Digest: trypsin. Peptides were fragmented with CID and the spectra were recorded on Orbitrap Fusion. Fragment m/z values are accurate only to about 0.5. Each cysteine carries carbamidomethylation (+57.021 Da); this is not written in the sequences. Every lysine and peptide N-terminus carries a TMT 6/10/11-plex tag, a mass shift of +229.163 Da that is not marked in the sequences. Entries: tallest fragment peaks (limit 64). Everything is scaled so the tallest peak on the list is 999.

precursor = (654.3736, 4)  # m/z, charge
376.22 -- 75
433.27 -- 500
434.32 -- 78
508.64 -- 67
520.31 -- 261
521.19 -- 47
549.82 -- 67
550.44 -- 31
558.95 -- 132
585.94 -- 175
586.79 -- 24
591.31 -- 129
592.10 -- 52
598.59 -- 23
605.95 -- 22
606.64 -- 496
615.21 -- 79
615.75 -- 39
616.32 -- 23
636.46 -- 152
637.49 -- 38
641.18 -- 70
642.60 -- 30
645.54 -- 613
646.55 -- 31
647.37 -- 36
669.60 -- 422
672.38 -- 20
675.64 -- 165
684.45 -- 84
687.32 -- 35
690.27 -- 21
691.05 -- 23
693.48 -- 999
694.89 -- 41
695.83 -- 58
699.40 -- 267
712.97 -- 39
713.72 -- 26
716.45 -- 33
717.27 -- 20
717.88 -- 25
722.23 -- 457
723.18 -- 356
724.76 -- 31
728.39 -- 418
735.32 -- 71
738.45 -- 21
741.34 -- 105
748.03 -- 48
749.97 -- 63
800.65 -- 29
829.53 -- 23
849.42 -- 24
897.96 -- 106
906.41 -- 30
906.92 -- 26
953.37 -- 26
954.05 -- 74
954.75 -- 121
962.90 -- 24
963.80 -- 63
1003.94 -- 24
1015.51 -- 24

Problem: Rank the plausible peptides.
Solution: PQGFVADATINTPNGVLVASGK [secure, 99%]

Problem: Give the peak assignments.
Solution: 376.22 [y1]; 433.27 [y2]; 520.31 [y3]; 591.31 [y4]; 690.27 [y5]; 585.94 [y10^2]; 636.46 [y11^2]; 693.48 [y12^2]; 749.97 [y13^2]; 829.53 [b6]; 1015.51 [b8]; 558.95 [b9^2]; 684.45 [y12-H2O^2]; 897.96 [b16-H2O^2 or b16-NH3^2]; 434.32 [y2+i]; 521.19 [y3+i]

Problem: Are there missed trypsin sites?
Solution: None present.

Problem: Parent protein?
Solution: Ribosome-associated factor Y (yfiA, P0AD51), residues 45 to 66.